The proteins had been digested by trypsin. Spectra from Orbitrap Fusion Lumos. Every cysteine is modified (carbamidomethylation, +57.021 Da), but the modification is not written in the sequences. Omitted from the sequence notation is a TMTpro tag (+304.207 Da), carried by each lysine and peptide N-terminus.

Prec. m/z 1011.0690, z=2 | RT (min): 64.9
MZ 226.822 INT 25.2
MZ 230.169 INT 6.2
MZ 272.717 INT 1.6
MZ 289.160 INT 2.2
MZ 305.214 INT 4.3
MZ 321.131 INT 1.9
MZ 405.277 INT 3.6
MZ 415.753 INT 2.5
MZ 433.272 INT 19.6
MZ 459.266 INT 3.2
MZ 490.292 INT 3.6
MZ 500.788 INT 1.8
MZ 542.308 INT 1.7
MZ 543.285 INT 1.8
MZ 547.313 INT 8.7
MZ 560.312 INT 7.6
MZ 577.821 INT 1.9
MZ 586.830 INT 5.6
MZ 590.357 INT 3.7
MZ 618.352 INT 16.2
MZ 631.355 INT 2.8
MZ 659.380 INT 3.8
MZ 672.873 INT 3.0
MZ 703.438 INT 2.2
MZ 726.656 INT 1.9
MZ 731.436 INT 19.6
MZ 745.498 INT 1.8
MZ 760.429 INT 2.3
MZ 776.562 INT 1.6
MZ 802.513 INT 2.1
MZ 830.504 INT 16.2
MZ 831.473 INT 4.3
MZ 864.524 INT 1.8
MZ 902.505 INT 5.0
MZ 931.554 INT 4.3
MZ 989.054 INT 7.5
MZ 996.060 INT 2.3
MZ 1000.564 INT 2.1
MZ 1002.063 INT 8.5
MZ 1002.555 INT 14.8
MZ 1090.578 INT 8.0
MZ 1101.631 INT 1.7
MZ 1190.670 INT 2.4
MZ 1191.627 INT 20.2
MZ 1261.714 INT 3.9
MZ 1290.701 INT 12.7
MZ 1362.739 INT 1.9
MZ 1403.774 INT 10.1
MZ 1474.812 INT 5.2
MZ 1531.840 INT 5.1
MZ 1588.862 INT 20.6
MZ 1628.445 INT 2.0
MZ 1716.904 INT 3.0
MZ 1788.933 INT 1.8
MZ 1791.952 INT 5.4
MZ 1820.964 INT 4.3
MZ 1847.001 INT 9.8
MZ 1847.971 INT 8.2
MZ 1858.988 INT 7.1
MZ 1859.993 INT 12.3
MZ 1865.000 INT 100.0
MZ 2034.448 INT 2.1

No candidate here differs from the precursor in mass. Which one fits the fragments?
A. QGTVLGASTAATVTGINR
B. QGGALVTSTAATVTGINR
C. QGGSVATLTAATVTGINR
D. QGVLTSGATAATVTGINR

Best fit: B
b and y ions matched: 17 for A, 25 for B, 17 for C and 15 for D.

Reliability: confident
Labelled peaks:
289.160	y2+
305.214	tag ion
405.277	a1+
433.272	b1+
459.266	y4+
490.292	b2+
542.308	y5-H2O+
543.285	y5-NH3+
547.313	b3+
560.312	y5+
590.357	a4+
618.352	b4+
659.380	y6+
703.438	a5+
731.436	b5+
760.429	y7+
802.513	a6+
830.504	b6+
831.473	y8+
902.505	y9+
931.554	b7+
1000.564	b8-H2O+
1002.063	p-H2O++
1002.555	p-NH3++
1090.578	y11+
1101.631	b9-H2O+
1190.670	b10+
1191.627	y12+
1261.714	b11+
1290.701	y13+
1362.739	b12+
1403.774	y14+
1474.812	y15+
1531.840	y16+
1588.862	y17+
1847.001	b17+